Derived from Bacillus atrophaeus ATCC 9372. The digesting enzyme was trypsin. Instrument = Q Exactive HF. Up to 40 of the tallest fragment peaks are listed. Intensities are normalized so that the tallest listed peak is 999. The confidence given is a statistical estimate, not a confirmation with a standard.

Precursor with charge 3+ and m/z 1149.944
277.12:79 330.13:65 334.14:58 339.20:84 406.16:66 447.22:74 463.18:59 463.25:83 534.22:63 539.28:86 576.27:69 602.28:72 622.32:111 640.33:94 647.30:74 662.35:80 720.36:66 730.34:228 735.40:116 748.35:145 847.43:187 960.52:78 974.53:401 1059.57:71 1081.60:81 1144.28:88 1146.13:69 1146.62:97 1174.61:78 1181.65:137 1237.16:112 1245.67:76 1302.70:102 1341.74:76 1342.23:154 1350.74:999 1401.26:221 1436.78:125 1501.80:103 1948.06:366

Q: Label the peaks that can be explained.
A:
  463.25 y5
  662.35 y7
  847.43 y9
  960.52 y10
  1059.57 y11
  1174.61 y12
  1302.70 y13
  1948.06 y19
  974.53 y19^2+
  1081.60 y21^2+
  1146.13 y22^2+
  1181.65 y23^2+
  1245.67 y24^2+
  1350.74 y26^2+
  1401.26 y27^2+
  1436.78 y28^2+
  447.22 b4
  576.27 b5
  647.30 b6
  748.35 b7
  1237.16 y24-NH3^2+
  1341.74 y26-H2O^2+
  1342.23 y26-NH3^2+
  730.34 b7-H2O
  720.36 a7
  1144.28 precursor-NH3^3+
  277.12 int(FE)
  330.13 int(EEA)
  334.14 int(GFE)
  339.20 int(PIQ)
  406.16 int(FEE)
  463.18 int(GFEE)
  539.28 int(PIQAE)
  640.33 int(PIQAET)

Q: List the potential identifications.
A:
1. LGFEEATPIQAETIPLGLQHKDVIGQAQTGTGK - 99%

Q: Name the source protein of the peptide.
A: DEAD-box ATP-dependent RNA helicase CshA (cshA, A0ABM5M4I0), residues 21 to 53.

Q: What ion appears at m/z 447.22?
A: The peak at m/z 447.22 belongs to b4, i.e. the first 4 residues (LGFE), charge 1+.

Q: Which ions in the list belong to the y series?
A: y5, y7, y9, y10, y11, y12, y13, y19, y21, y22, y23, y24, y26, y27 and y28.

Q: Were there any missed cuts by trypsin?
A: 1 missed, following K21.